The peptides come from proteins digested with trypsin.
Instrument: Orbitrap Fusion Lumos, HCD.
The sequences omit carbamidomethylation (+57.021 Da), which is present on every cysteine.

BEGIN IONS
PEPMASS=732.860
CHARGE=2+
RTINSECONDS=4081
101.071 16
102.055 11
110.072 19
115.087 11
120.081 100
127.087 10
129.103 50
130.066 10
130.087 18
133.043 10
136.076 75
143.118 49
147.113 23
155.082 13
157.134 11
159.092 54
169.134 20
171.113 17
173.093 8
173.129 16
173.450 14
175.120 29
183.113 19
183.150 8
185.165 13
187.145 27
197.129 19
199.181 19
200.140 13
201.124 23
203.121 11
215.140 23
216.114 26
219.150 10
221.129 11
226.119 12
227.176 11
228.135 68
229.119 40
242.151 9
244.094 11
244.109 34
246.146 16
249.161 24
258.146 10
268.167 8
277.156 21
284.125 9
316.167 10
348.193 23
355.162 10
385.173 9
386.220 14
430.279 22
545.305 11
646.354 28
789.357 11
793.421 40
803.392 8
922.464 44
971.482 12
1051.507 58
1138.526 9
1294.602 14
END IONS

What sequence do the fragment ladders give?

The precursor ion at m/z 732.860 carries charge 2+, so its neutral mass is 1463.705 Da.

y ladder, read from the C-terminal end, beginning with water plus a proton (19.018):
y1 175.120: +156.102 = R
y 430.279: +255.159 = possibly R + V
y 545.305: +115.026 = D
y 646.354: +101.049 = T
y 793.421: +147.067 = F
y 922.464: +129.043 = E
y 1051.507: +129.043 = E
y 1294.602: +243.095 = possibly D + Q, or E + N, or G + W
From the last y ion to the whole peptide (MH+): 170.11 = possibly A + V, or G + L/I

Starting from a proton (1.007), the b series reads from the N-terminus:
b2 171.113: +170.106 = possibly A + V, or G + L/I
b3 228.135: +57.022 = G

The complement of y 1051.507 lies 186.08 from b 228.135: W

Sequence with mass gaps: [170.106 Da]GWEEFTD[255.159 Da]R.

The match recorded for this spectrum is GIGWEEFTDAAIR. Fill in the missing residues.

170.106: GI, 170.106 by calculation
255.159: AAI, 255.158 by calculation
Peptide mass: 1463.704 Da (calculated).

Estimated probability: 99%
Peak annotations:
immonium E	102.055
immonium F	120.081
a2+	143.118
immonium W	159.092
b2+	171.113
y1+	175.120
a3+	200.140
b3+	228.135
y4+	430.279
y5+	545.305
y6+	646.354
y7+	793.421
y8+	922.464
y9+	1051.507
y11+	1294.602